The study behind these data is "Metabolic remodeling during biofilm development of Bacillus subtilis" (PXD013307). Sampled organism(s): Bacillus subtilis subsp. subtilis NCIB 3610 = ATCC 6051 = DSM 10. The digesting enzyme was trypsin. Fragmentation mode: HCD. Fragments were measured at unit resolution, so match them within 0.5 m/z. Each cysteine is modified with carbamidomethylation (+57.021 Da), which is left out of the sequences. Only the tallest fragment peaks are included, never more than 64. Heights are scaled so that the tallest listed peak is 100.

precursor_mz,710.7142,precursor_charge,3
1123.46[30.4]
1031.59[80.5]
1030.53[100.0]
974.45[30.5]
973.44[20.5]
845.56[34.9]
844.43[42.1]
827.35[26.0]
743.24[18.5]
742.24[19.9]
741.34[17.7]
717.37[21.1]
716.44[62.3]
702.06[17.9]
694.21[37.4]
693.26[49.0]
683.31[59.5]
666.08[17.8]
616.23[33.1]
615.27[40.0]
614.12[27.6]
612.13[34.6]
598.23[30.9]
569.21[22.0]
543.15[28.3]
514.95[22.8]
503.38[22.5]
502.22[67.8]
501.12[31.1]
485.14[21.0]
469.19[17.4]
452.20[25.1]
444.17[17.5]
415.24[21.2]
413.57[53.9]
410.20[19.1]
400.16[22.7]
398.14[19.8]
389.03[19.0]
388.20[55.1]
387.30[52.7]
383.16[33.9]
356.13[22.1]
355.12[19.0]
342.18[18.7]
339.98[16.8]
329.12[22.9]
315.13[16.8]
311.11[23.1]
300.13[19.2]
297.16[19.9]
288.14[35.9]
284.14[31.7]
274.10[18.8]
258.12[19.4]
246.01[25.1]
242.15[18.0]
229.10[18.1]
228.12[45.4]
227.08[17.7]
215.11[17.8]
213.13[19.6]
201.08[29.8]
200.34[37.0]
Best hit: NICLLGATGSIGEQTLDVLR (near certain, 99%)
Chemical formula: C90H156N26O31S; Calculated monoisotopic mass: 2129.1151 Da; Precursor mass error: +2.7 ppm; Intensity explained: 38%; Taxon: Bacillus subtilis; Order not fixed by the main ion series: N1-I2, L5-A7, T8-I11, L19-R20
Annotation: 228.12 [b2] | 288.14 [y2] | 387.30 [y3] | 388.20 [b3] | 389.03 [b3 isotope] | 485.14 [y4-NH3 or b10-H2O²⁺] | 501.12 [b4] | 502.22 [y4] | 503.38 [y4 isotope] | 615.27 [y5] | 716.44 [y6] | 717.37 [y6 isotope] | 742.24 [b7] | 844.43 [y7] | 973.44 [y8] | 1030.53 [y9] | 1031.59 [y9 isotope]